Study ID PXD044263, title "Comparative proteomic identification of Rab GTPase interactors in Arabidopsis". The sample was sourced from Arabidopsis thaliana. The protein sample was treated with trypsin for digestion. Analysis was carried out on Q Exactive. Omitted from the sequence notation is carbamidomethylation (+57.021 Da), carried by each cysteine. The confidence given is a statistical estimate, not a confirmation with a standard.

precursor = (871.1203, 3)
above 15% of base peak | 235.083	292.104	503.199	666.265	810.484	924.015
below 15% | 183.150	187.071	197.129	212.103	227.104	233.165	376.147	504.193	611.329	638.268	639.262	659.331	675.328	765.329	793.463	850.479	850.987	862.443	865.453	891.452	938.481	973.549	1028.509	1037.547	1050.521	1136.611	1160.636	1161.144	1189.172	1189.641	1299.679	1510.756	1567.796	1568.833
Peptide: HN[Ammonia-loss]GPNYVFALLTGYRDPPAGISIR (possible)
Neutral mass: 2610.339 Da
Identified fragments: 810.484 y8 | 235.083 b2 | 292.104 b3 | 666.265 b6 | 924.015 y17²⁺ | 503.199 b5 | 973.549 y18²⁺ | 638.268 a6 | 1161.144 y21²⁺ iso1 | 765.329 b7 | 1160.636 y21²⁺ | 850.987 y16²⁺ iso1 | 865.453 p-NH3³⁺ | 850.479 y16²⁺ | 212.103 internal-PN | 793.463 y8-NH3